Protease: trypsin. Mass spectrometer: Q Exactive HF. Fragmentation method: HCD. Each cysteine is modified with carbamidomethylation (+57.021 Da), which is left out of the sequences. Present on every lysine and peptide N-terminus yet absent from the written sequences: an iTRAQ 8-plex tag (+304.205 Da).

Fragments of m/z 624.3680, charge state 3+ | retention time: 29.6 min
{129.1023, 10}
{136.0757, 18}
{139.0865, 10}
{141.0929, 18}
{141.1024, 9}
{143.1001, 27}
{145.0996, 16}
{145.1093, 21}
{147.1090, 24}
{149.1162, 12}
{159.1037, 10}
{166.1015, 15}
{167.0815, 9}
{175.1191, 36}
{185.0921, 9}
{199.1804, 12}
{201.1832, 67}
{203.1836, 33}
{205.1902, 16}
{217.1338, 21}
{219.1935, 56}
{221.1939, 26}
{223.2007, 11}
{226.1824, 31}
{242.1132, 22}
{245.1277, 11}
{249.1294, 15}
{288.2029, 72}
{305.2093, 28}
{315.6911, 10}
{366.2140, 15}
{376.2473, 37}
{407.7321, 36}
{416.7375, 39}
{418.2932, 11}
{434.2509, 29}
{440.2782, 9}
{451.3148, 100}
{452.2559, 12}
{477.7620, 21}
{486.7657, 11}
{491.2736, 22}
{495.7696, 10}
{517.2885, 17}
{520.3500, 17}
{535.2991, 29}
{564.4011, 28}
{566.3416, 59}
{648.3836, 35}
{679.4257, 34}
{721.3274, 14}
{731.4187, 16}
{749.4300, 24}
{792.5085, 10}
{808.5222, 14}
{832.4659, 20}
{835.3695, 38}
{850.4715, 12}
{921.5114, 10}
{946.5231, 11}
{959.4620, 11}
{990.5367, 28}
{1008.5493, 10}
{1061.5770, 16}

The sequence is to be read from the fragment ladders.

The precursor m/z of 624.3680 at charge 3+ translates to a neutral mass of 1870.082 Da.

With water plus a proton (19.018) as the starting point, the y ladder from the C-terminus reads:
y1 451.3148: +432.2970 = K(+304.21)
y2 566.3416: +115.0268 = D
y3 679.4257: +113.0841 = L/I
y4 792.5085: +113.0828 = L/I
From the final y ion to the whole peptide (MH+): 1078.58 = an unassigned stretch

b series from the N-terminal end, starting value H+ (1.007):
b1 434.2509: +433.2436 = E with the terminal +304.21
b2 535.2991: +101.0482 = T
b3 648.3836: +113.0845 = L/I
b4 749.4300: +101.0464 = T
b5 850.4715: +101.0415 = T
b6 921.5114: +71.0399 = A
b7 1008.5493: +87.0379 = S

The complement of y 792.5085 lies 71.04 from b 1008.5493: A

The match is the peptide ETLTTASALIDK. Its calculated mass is 1870.087 Da. Telling L from I takes more than these masses.

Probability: 99%
Peak identities: 305.2093 cleaved tag; 434.2509 b1; 451.3148 y1; 517.2885 b2-H2O; 535.2991 b2; 566.3416 y2; 648.3836 b3; 679.4257 y3; 731.4187 b4-H2O; 749.4300 b4; 792.5085 y4; 832.4659 b5-H2O; 850.4715 b5; 921.5114 b6; 990.5367 b7-H2O; 1008.5493 b7; 1061.5770 b8-H2O